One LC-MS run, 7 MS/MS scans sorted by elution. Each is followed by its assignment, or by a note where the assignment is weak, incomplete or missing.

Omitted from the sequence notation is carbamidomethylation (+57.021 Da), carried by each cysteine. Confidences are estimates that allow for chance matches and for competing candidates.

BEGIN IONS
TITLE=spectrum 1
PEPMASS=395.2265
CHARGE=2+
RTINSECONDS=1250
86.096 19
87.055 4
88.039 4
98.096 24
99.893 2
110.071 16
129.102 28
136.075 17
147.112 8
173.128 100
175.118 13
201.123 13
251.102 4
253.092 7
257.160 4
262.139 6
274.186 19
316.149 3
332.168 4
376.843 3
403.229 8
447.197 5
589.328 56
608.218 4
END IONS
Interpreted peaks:
86.096 → Imm-L/I
173.128 → a2+
175.118 → y1+
201.123 → b2+
257.160 → y2-NH3+
274.186 → y2+
316.149 → internal SVE
403.229 → y3+
589.328 → y5+
Match: SISVEVR, 0.70; or none of these, 0.30
Observed mass: 788.438 Da

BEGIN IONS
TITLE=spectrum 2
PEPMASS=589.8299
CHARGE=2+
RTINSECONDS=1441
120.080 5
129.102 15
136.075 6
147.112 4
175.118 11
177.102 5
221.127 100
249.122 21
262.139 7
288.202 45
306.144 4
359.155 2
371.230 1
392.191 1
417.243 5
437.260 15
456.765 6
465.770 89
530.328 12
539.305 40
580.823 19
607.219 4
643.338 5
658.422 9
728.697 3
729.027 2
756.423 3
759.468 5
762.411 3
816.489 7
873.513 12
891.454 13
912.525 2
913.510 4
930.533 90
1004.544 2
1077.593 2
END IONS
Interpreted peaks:
136.075 → Imm-Y
175.118 → y1+
288.202 → y2+
371.230 → y6-H2O++
392.191 → a3+
417.243 → y3+
580.823 → prec-H2O++
759.468 → y6+
762.411 → b6+
891.454 → b7+
1004.544 → b8+
Match: YQQLTKELR, 0.35; or none of these, 0.65
Observed mass: 1177.645 Da

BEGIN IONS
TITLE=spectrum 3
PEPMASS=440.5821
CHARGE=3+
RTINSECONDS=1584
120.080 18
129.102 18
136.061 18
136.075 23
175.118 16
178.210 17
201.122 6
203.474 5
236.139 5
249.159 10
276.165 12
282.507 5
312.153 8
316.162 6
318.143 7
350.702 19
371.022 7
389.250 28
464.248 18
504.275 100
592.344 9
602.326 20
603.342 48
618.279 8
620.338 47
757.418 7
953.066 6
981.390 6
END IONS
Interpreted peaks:
120.080 → Imm-F
175.118 → y1+
276.165 → y2+
389.250 → y3+
504.275 → b4+
Match: KVEFQDAIITR, 0.75; or none of these, 0.25
Observed mass: 1318.724 Da

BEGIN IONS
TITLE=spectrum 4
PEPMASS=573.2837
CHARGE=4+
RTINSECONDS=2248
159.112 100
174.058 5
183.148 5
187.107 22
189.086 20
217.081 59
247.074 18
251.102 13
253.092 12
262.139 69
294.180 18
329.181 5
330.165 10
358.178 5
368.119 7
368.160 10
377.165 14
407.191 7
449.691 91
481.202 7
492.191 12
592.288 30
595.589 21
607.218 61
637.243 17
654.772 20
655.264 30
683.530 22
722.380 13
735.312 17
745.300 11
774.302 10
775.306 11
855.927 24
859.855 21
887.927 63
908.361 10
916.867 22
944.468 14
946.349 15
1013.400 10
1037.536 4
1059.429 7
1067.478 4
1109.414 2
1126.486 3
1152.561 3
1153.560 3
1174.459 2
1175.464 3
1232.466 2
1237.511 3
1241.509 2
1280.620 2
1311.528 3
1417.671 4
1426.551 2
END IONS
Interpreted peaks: nothing assigned
Match: unidentified
Observed mass: 2289.106 Da

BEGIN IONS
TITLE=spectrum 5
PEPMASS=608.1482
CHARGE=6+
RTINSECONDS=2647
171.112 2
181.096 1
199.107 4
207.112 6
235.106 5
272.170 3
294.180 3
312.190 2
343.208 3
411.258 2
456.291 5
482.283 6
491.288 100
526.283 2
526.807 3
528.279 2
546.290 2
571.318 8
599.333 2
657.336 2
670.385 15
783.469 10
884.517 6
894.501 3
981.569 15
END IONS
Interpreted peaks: nothing assigned
Match: unidentified
Observed mass: 3642.846 Da
Several fragments fit a peptide of similar m/z: YAPTIVDLAPR [z=2] - b2+ 235.106, y2+ 272.170, y3+ 343.208, y4+ 456.291, b5+ 546.290, y5+ 571.318, y6+ 670.385, y7+ 783.469, y8+ 884.517, y9+ 981.569

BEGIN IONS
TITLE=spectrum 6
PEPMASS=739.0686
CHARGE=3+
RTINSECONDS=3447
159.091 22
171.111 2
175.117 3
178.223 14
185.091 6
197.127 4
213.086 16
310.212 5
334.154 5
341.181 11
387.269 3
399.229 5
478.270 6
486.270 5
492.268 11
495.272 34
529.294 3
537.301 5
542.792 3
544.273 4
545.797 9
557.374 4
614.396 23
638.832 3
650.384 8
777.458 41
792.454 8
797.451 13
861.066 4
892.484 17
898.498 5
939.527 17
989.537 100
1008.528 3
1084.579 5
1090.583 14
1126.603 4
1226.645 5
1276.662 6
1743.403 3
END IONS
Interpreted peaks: nothing assigned
Match: no reliable match
Observed mass: 2214.184 Da

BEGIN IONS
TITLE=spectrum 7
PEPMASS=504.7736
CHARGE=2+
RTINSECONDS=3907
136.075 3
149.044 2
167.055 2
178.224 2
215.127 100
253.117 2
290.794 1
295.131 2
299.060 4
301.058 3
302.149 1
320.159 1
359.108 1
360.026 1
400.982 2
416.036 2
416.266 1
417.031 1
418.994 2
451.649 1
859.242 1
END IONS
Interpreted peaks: nothing assigned
Match: no peptide assigned
Observed mass: 1007.533 Da

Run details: Protease used: trypsin. Recorded with HCD fragmentation (instrument: Orbitrap Fusion Lumos).